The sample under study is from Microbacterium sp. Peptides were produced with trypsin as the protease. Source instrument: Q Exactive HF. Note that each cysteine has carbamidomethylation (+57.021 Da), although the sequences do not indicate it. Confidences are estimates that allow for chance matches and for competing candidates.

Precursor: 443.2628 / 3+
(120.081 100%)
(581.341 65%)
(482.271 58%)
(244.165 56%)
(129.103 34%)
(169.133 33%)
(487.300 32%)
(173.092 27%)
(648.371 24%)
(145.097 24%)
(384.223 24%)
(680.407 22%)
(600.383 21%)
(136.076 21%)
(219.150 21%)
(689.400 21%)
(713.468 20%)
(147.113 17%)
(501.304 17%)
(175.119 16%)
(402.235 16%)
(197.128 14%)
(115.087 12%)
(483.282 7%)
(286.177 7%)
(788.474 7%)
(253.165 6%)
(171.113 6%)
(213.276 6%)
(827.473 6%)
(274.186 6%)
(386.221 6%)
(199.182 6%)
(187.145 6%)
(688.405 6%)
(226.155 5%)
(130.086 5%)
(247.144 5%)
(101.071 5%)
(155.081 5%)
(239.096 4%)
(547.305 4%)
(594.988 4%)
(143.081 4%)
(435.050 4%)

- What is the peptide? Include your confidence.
  * LRPDVVFVGTPK - very high, 99%

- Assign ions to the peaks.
  120.081 (imm. F); 129.103 (y1-H2O); 130.086 (y1-NH3); 147.113 (y1); 175.119 (b3-H2O 2+); 219.150 (internal VF-CO); 226.155 (y2-H2O); 244.165 (y2); 247.144 (internal VF); 253.165 (b2-NH3); 384.223 (y4-H2O); 402.235 (y4); 482.271 (b4); 483.282 (b9-H2O 2+); 501.304 (y5); 581.341 (b5); 648.371 (y6); 680.407 (b6); 827.473 (b7)

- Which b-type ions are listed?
  b4, b5, b6 and b7.